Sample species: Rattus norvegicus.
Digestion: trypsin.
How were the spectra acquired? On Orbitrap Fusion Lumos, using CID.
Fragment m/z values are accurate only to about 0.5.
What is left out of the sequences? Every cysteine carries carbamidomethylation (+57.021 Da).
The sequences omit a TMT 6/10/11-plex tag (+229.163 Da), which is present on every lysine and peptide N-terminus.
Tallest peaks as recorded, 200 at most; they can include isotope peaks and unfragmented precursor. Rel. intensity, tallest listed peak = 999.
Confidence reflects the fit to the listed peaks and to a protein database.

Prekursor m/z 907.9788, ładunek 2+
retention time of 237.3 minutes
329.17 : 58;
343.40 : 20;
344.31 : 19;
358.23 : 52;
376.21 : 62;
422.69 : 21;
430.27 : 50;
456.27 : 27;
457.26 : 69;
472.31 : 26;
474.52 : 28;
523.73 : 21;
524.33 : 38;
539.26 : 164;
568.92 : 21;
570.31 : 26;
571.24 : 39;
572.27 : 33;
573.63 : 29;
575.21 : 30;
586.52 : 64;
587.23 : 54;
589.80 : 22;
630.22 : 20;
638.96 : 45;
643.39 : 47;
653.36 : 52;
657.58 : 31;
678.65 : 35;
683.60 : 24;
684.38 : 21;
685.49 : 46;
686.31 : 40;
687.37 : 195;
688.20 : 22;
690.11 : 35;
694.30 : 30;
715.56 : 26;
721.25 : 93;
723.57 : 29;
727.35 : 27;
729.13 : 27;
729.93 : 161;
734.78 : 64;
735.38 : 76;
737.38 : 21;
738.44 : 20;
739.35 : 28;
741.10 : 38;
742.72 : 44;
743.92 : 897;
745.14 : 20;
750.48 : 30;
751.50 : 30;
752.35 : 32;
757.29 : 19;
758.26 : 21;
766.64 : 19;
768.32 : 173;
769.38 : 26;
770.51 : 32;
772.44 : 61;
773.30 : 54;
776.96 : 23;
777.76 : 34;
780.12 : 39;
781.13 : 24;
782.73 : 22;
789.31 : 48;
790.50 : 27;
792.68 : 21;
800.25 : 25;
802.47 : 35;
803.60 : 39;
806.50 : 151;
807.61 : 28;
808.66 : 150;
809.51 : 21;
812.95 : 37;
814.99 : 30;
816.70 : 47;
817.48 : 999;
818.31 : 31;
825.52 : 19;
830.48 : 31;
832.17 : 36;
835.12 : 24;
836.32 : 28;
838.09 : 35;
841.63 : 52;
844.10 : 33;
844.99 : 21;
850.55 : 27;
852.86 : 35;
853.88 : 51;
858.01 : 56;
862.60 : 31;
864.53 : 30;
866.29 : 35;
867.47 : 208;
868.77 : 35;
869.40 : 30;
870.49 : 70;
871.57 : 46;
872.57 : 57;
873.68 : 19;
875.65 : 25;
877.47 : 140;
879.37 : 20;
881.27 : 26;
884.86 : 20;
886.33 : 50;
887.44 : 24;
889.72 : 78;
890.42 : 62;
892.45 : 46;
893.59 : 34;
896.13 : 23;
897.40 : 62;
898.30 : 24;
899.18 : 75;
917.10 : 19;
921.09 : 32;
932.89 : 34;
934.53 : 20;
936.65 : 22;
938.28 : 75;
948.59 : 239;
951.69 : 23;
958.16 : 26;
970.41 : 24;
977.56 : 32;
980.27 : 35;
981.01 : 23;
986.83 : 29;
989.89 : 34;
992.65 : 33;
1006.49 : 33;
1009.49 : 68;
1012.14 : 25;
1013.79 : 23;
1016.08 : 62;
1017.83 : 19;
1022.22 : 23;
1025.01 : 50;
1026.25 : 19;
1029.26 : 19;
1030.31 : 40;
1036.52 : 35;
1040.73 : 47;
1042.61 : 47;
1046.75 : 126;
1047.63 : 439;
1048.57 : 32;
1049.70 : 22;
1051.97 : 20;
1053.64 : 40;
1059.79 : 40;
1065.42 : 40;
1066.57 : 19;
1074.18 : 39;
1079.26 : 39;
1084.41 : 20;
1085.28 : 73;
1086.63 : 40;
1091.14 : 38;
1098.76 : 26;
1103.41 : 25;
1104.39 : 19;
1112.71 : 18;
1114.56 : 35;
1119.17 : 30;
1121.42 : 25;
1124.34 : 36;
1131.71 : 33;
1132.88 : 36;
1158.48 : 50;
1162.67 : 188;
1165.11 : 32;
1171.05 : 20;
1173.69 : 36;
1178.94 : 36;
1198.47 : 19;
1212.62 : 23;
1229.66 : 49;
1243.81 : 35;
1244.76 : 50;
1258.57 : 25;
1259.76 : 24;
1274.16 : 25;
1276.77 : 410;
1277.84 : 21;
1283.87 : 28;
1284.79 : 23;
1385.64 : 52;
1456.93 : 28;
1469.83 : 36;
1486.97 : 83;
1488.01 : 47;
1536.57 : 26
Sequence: SLGVGYAAVDNPIFY
Confidence: almost certain
Runners-up: none found
Modified residues: only the fixed ones; Formula: C83[13C]4H128N17[15N]O24; Precursor mass error: -1.3 ppm; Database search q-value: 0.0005; Observed mass: 1813.943 Da; Peptide ends: one end was not made by the enzyme; Order not fixed by the main ion series: S1-L2, G3-V4, P12-I13, F14-Y15
Marked peaks: 329.17: y2; 430.27: b2; 539.26: y4; 643.39: b5; 653.36: y5; 768.32: y6; 769.38: y6 13C; 806.50: b6; 807.61: b6 13C; 867.47: y7; 877.47: b7; 948.59: b8; 1009.49: y9; 1047.63: b9; 1048.57: b9 13C; 1162.67: b10; 1229.66: y11; 1276.77: b11; 1277.84: b11 13C; 1469.83: b13-NH3; 1486.97: b13; 1488.01: b13 13C